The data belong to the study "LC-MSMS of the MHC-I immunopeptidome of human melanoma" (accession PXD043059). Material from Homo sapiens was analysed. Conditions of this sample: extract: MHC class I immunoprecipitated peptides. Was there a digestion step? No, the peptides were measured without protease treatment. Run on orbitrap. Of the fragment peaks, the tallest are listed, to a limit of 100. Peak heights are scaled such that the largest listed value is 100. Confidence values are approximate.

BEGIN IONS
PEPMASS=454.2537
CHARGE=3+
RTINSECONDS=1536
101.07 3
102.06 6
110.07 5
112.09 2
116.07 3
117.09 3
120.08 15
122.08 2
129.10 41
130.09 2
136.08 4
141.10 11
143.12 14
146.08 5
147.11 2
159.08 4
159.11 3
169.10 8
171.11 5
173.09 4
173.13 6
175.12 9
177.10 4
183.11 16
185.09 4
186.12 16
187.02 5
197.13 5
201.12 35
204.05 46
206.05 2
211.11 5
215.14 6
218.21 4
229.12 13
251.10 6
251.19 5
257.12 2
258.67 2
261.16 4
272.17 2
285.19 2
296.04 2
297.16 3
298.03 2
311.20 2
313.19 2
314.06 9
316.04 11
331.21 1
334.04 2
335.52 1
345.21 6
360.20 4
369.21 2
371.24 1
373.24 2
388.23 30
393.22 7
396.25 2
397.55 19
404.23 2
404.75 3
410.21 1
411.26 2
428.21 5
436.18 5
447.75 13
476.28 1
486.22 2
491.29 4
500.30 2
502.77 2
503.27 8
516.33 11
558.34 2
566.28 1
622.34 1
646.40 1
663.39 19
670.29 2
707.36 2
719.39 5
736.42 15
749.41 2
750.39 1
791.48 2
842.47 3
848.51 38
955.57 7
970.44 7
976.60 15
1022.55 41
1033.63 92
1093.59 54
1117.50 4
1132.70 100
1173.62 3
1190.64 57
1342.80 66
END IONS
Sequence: AVPAQSAPPNRPR, secure
Modified residues: none; Elemental formula: C58H97N21O17; Calculated mass: 1359.7371 Da; Intensity explained: 25%; Backbone bonds with an ion: 8 of 12; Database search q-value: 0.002; Measured neutral mass: 1359.739 Da; Residues whose order the peaks leave open: A1-V2, P8-R11
Peak identities:
* 175.12 = y1
* 272.17 = y2
* 736.42 = y6
* 404.23 = y7^2
* 447.75 = y8^2
* 1022.55 = y9
* 1093.59 = y10
* 1190.64 = y11
* 397.55 = y11^3
* 171.11 = b2
* 622.34 = y5-17
* 719.39 = y6-17
* 360.20 = y6-17^2
* 502.77 = y9-18^2
* 503.27 = y9-17^2
* 1173.62 = y11-17
* 143.12 = a2
* 297.16 = PAQ internal
* 101.07 = immonium Q
* 112.09 = immonium R-17